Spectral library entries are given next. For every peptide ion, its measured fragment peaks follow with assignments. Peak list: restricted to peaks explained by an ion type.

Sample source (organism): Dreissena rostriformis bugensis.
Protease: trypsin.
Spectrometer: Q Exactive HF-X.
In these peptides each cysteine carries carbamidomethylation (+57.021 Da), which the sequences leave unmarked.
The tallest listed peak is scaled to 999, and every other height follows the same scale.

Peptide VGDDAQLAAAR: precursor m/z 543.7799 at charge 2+
101.071 185 Imm-Q
129.102 999 a2
157.097 233 b2
158.092 193 y1-17
175.119 531 y1
246.154 88 y2
272.125 86 b3
288.083 131 GDD internal
317.191 108 y3
388.230 280 y4
501.316 362 y5
612.343 81 y6-17
629.371 302 y6
700.414 250 y7
815.441 202 y8
930.463 141 y9
987.485 410 y10
Confidence: confident

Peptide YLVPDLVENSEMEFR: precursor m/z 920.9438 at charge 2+
120.081 438 Imm-F
136.076 470 Imm-Y
175.119 145 y1
185.092 106 PD-28 internal
201.123 65 DL-28 internal
213.087 380 PD internal
229.119 85 DL internal
249.160 810 a2
277.120 106 EF internal
277.154 999 b2
312.155 58 VPD internal
322.188 153 y2
326.172 384 PDL internal
425.239 157 LVPD internal
582.267 58 y4
711.309 59 y5
733.340 259 y12(2+)
798.343 140 y6
912.380 228 y7
1041.421 499 y8
1140.500 342 y9
1253.582 163 y10
1368.611 125 y11
1447.650 59 y12-18
1465.664 725 y12
Confidence: confident